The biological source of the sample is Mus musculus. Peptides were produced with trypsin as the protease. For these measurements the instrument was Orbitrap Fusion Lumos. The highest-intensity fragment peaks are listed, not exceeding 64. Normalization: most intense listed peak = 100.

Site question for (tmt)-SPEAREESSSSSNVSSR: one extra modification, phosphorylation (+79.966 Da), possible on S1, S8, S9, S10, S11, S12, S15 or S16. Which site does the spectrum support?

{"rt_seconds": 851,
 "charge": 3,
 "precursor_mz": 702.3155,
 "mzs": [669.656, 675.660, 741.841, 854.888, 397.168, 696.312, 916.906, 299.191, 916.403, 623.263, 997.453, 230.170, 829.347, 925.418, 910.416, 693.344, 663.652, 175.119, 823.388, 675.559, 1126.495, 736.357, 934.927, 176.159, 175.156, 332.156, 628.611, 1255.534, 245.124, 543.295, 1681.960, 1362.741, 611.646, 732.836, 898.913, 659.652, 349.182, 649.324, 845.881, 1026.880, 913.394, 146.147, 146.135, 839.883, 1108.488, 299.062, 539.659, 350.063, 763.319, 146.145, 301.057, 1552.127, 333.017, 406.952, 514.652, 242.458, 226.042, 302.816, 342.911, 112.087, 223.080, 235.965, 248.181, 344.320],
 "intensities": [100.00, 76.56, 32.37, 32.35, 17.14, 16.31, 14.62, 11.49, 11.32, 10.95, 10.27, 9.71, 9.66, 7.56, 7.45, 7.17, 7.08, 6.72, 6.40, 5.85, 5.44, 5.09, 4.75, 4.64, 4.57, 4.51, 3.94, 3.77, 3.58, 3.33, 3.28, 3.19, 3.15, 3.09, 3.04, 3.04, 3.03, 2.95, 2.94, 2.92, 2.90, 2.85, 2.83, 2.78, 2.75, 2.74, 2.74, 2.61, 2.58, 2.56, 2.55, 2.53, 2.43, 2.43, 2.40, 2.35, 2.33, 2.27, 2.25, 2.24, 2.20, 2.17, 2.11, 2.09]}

The modification is located at S1, i.e. (tmt)-S(ph)PEAREESSSSSNVSSR. Looking at b1 at 397.168, y14^2+ at 741.841 and y16^2+ at 854.888, the match is with S1, not with S8. Modification at S1 explains b1 at 397.168, y14^2+ at 741.841 and y16^2+ at 854.888; modification at S9 does not. A fit to b1 at 397.168, y14^2+ at 741.841 and y16^2+ at 854.888 is obtained with S1 and not with S10.

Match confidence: 99%
Labelled peaks: 112.087 -> imm R-NH3, 175.119 -> y1, 230.170 -> cleaved tag, 245.124 -> y2-NH3, 332.156 -> y3-NH3, 349.182 -> y3, 397.168 -> b1, 623.263 -> b3, 649.324 -> y6, 669.656 -> precursor-H3PO4^3+, 696.312 -> precursor-H2O^3+, 732.836 -> y14-H2O^2+, 736.357 -> y7, 741.841 -> y14^2+, 763.319 -> b12-H2O^2+, 823.388 -> y8, 829.347 -> b13^2+, 845.881 -> y16-H2O^2+, 854.888 -> y16^2+, 910.416 -> y9, 913.394 -> b15-H2O^2+, 997.453 -> y10, 1108.488 -> b7, 1126.495 -> y11, 1255.534 -> y12